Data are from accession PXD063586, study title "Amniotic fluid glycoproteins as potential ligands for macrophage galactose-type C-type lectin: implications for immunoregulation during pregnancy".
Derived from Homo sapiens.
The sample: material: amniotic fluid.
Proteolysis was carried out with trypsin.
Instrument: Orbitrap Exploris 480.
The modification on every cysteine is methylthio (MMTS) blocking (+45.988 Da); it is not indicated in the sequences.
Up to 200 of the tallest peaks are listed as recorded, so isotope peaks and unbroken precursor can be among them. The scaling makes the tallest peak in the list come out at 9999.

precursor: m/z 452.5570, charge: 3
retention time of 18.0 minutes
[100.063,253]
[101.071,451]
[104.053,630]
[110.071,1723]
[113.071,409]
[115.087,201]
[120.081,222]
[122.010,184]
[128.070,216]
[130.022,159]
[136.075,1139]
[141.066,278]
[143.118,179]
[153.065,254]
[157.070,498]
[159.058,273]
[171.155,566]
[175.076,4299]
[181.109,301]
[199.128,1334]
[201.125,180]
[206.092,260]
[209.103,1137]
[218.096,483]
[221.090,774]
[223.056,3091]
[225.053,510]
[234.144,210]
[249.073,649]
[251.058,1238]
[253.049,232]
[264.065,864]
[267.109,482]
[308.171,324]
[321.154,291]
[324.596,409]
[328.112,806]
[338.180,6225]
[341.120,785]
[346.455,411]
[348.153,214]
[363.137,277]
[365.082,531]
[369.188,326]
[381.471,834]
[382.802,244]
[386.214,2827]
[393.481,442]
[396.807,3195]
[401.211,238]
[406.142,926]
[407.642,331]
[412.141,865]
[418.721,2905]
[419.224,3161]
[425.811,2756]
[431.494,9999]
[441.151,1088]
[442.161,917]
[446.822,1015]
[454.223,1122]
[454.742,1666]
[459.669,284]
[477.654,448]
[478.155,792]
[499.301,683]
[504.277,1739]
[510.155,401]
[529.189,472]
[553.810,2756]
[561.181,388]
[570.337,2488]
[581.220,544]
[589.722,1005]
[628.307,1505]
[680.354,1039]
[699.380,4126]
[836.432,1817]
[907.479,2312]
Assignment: TCVVAHEALPNR, 99%
Modifications: only the fixed ones
Elemental formula: C56H94N18O17S2
Calculated monoisotopic mass: 1354.6486 Da
Precursor error: +0.4 ppm
Bonds covered: 6 of 11
Measured neutral mass: 1354.649 Da
Specificity: one end was not made by the enzyme
Residues the ladder does not order: T1-V4, P10-R12
What each peak is:
  699.380 y6
  223.056 a2
  418.721 y7^2
  386.214 y3
  570.337 y5
  907.479 y8
  836.432 y7
  110.071 imm(H)
  499.301 y4
  369.188 y3-NH3
  308.171 int(VAH)